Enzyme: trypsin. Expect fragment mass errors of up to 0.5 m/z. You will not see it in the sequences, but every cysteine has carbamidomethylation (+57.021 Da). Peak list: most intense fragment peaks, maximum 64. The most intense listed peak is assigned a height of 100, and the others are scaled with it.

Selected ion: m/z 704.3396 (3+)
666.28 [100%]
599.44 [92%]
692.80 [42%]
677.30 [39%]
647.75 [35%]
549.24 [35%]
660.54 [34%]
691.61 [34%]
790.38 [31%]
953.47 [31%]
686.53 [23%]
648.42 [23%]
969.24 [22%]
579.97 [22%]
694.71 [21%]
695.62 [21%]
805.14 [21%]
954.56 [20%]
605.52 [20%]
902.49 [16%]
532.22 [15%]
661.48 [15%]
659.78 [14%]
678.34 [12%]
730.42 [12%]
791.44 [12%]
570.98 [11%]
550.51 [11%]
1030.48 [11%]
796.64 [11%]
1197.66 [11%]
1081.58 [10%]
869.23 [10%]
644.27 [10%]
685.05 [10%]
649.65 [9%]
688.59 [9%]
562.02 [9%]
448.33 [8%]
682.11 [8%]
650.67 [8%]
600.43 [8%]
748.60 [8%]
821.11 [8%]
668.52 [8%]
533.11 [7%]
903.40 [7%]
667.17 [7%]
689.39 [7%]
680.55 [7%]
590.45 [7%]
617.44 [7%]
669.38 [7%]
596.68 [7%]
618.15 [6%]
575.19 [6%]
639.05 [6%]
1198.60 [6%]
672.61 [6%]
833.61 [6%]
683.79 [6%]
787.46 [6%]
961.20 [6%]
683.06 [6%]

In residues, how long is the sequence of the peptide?
Residue count: 19.

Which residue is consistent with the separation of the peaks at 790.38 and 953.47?
They sit 163.09 apart, and that matches tyrosine (Y) (residue mass 163.06).

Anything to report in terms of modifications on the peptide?
No, there is none to report.

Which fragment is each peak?
666.28 is y18+++, 677.30 is y6+, 549.24 is y5+, 691.61 is y12++, 790.38 is y7+, 953.47 is y8+, 969.24 is b18++, 579.97 is b11++ or y15+++, 805.14 is y14++, 954.56 is y8+ M+1, 605.52 is y10++, 902.49 is b17-H2O++ or b9+, 532.22 is y5-NH3+ or y9-H2O++, 678.34 is y6+ M+1, 730.42 is b7+, 791.44 is y7+ M+1, 570.98 is b11-H2O++, 1030.48 is b10+, 1081.58 is y9+, 869.23 is y15++, 448.33 is y4+, 787.46 is b8+

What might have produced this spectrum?
DGSDKNIGDKQYLQTTGDR
How sure: 99%
Other candidates: none close

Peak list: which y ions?
y4, y5, y6, y7, y8, y9, y10, y12, y14, y15 and y18.

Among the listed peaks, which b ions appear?
b7, b8, b10 and b18.

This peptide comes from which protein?
Succinate dehydrogenase [ubiquinone] iron-sulfur subunit, mitochondrial (A0A8W8KI85), residues 160 to 178 (shared; other genes: 7).